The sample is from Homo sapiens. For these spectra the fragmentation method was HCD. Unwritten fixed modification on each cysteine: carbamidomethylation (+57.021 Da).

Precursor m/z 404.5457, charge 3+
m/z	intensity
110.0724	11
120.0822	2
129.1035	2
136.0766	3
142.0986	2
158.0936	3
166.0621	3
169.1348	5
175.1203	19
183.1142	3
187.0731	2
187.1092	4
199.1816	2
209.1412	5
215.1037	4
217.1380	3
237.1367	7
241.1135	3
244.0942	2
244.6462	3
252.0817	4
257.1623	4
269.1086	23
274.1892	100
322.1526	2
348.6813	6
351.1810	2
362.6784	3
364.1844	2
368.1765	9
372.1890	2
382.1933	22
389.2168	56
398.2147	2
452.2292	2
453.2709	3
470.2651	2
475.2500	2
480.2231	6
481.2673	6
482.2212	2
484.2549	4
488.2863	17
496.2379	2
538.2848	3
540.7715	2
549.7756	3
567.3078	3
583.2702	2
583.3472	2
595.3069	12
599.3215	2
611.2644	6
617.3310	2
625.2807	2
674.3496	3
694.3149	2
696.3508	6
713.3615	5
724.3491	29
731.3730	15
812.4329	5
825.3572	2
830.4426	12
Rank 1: LMHVGGEVDVR
P(correct): 0.99
Competing matches: none
Modifications: none | Mass error: +2.0 ppm | Share of listed intensity explained: 87% | Bonds covered: 10 of 10 | Protein match: Protein farnesyltransferase subunit beta (FNTB, P49356) | Protein positions: 192-202 | Species: Homo sapiens | Neutral mass: 1210.615 Da | Order not fixed by the main ion series: none
Assigned peaks:
110.0724	11	immonium H
120.0822	2	none
129.1035	2	none
136.0766	3	none
142.0986	2	none
158.0936	3	y1-NH3
166.0621	3	none
169.1348	5	none
175.1203	19	y1
183.1142	3	none
187.0731	2	int. GE
187.1092	4	int. VD-CO
199.1816	2	none
209.1412	5	int. HV-CO
215.1037	4	int. VD
217.1380	3	a2
237.1367	7	int. HV
241.1135	3	int. MH-CO
244.0942	2	int. GGE
244.6462	3	y4²⁺
252.0817	4	none
257.1623	4	y2-NH3
269.1086	23	int. MH
274.1892	100	y2
322.1526	2	none
348.6813	6	none
351.1810	2	int. HVGG
362.6784	3	b7²⁺
364.1844	2	b3-H2O
368.1765	9	int. MHV
372.1890	2	y3-NH3
382.1933	22	b3
389.2168	56	y3
398.2147	2	none
452.2292	2	none
453.2709	3	a4
470.2651	2	none
475.2500	2	y9-H2O²⁺
480.2231	6	none
481.2673	6	b4
482.2212	2	none
484.2549	4	y9²⁺
488.2863	17	y4
496.2379	2	none
538.2848	3	b5
540.7715	2	y10-H2O²⁺
549.7756	3	y10²⁺
567.3078	3	a6
583.2702	2	none
583.3472	2	none
595.3069	12	b6
599.3215	2	y5-H2O
611.2644	6	none
617.3310	2	y5
625.2807	2	none
674.3496	3	y6
694.3149	2	none
696.3508	6	a7
713.3615	5	y7-H2O
724.3491	29	b7
731.3730	15	y7
812.4329	5	y8-H2O
825.3572	2	none
830.4426	12	y8